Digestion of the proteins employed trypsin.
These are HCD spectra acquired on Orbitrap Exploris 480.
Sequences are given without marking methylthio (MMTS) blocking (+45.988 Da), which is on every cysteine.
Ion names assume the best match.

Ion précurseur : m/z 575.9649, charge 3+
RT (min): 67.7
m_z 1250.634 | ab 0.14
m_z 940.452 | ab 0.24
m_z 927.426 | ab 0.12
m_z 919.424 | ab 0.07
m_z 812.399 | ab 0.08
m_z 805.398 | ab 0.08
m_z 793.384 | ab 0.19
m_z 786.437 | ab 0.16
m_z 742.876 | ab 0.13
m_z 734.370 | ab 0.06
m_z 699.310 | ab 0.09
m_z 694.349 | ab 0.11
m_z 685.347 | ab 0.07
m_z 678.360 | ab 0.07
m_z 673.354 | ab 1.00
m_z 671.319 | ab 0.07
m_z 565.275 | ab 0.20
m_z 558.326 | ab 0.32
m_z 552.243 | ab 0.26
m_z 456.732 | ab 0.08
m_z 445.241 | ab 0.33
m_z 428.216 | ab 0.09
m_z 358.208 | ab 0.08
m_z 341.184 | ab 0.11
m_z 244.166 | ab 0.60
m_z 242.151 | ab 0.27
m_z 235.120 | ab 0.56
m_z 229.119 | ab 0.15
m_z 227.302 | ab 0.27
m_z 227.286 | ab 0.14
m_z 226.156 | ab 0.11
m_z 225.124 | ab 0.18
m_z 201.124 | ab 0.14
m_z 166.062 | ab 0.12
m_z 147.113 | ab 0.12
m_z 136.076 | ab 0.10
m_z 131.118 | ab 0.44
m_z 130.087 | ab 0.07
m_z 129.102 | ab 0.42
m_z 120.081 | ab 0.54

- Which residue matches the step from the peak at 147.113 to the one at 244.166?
  Peak-to-peak difference 97.053; matches proline (P), residue mass 97.053.

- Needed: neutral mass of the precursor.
  1724.873 Da, found by subtracting 1.00728 from the m/z and multiplying the difference by 3.

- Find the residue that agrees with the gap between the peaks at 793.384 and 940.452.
  The residue matching the gap of 147.068 is phenylalanine (F), residue mass 147.068.

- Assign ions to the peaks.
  [(147.113, "y1 +K"), (244.166, "y2 +P"), (358.208, "y3 +N"), (445.241, "y4 +S"), (558.326, "y5 +I"), (673.354, "y6 +D"), (786.437, "y7 +L"), (1250.634, "y11"), (694.349, "y12^2 +H"), (742.876, "y13^2 +P"), (242.151, "b2 +LQ"), (678.360, "b6"), (793.384, "b7 +D"), (940.452, "b8 +F"), (129.102, "y1-H2O"), (130.087, "y1-NH3"), (226.156, "y2-H2O"), (341.184, "y3-NH3"), (428.216, "y4-NH3"), (685.347, "y12-H2O^2"), (225.124, "b2-NH3"), (201.124, "internal IS"), (229.119, "internal LD"), (235.120, "internal PH"), (552.243, "internal PHTTD"), (699.310, "internal PHTTDF"), (120.081, "immonium F")]

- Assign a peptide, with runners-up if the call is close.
  LQPHTTDFLDISNPK (almost certain, 99%)

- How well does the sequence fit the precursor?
  Calculation gives m/z 575.9651, hence an error of -0.3 ppm.

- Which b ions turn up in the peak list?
  b2, b6, b7 and b8.